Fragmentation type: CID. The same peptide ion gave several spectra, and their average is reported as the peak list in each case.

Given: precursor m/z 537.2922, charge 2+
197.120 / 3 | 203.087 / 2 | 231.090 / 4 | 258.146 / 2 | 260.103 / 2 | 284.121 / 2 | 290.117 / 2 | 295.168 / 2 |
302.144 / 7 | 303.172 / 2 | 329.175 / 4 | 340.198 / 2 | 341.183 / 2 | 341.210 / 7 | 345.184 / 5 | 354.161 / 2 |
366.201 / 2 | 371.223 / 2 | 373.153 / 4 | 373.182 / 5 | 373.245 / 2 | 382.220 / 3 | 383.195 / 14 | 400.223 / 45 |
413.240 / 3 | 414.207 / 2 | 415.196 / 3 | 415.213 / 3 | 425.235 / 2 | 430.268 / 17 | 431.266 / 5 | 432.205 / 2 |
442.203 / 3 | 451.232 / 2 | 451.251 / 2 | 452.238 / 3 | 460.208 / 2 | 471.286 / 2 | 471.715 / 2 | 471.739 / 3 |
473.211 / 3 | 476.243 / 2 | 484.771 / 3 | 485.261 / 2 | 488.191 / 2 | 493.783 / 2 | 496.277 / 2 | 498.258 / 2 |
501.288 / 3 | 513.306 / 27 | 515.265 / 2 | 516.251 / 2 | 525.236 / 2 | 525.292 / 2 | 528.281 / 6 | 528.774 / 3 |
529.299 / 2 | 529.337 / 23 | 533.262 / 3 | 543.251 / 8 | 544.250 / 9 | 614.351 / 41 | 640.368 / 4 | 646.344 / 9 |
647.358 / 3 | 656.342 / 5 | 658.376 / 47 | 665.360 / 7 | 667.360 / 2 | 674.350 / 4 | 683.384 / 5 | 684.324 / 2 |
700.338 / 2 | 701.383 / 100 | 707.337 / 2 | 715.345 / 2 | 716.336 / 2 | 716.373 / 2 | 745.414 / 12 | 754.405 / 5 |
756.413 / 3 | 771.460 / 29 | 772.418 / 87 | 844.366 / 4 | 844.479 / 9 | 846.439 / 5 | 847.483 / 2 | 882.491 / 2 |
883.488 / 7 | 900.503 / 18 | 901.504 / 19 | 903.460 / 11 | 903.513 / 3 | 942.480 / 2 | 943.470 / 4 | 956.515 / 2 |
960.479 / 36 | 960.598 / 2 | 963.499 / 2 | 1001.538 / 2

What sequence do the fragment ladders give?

The neutral mass calculated from the precursor m/z 537.2922 and charge 2+ is 1072.570 Da.

y ions read from the C-terminal end; the starting point is water plus a proton (19.018):
y? 303.172: +284.154 = possibly Q + R
y? 400.223: +97.051 = P
y? 513.306: +113.083 = L/I
y? 614.351: +101.045 = T
y? 701.383: +87.032 = S
y? 772.418: +71.035 = A
y? 903.460: +131.042 = M
y? 960.479: +57.019 = G
Going from the last y ion to the whole peptide (MH+): 113.10 = L/I

b-ion ladder, read starting at the N-terminus, from a single proton (1.007):
b? 302.144: +301.137 = unidentified residues
b? 373.182: +71.038 = A
b? 460.208: +87.026 = S
b? 674.350: +214.142 = possibly L/I + T

From these steps alone: LGMASTLP[284.154]. L stands for leucine or isoleucine, which have the same mass.

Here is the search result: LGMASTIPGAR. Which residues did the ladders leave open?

The gap of 284.154 is GAR, calculated 284.160.
The peptide's calculated mass is 1072.570 Da.

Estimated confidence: confident, 99%
What each peak is:
y3	303.172
y4	400.223
y5	513.306
y6	614.351
y7	701.383
y8	772.418
y9	903.460
y9^2	452.238
y10	960.479
b3	302.144
b4	373.182
b5	460.208
b7	674.350
y4-NH3	383.195
y5-NH3	496.277
y7-H2O	683.384
y8-H2O	754.405
y10-H2O	942.480
y10-H2O^2	471.739
b5-H2O	442.203
b6-H2O	543.251
b7-H2O	656.342
a4	345.184
a7	646.344
parent-H2O^2	528.281
parent-NH3^2	528.774
int GMA	260.103
int MAS	290.117
a7 13C	647.358